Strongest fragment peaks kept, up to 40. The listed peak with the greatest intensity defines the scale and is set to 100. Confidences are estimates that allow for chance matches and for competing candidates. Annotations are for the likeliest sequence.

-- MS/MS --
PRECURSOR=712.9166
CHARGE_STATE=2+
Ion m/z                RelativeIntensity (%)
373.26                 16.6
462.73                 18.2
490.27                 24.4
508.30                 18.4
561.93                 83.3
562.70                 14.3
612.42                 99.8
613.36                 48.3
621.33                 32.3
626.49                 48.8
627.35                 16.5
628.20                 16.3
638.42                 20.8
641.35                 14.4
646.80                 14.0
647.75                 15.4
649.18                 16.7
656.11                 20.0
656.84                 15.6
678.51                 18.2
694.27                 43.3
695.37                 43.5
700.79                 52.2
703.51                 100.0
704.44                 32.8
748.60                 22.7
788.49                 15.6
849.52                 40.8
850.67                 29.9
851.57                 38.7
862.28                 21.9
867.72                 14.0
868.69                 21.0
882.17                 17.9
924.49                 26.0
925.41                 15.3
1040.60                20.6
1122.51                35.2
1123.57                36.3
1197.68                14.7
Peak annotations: 748.60 = y6 | 849.52 = y7 +T | 1040.60 = b9 | 703.51 = p-H2O++
Likeliest peptide: ISDFITHILLPR (0.99)
PTMs: none | Molecular formula: C67H109N17O17 | Theoretical neutral mass: 1423.8187 Da | Precursor mass error: -0.1 ppm | Matched intensity: 15% | Species: Ceratopteris richardii | Observed mass: 1423.819 Da | Stretches of unproven order: I1-I5, H7-L9, L10-R12

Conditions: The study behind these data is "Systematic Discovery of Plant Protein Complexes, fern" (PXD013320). Organism: Ceratopteris richardii. The sample: run type: fraction series; material: frond extract; extract: native extract, size exclusion chromatography. Digestion enzyme: trypsin. Instrument of acquisition: Orbitrap Fusion. Fragments were measured at unit resolution, so match them within 0.5 m/z.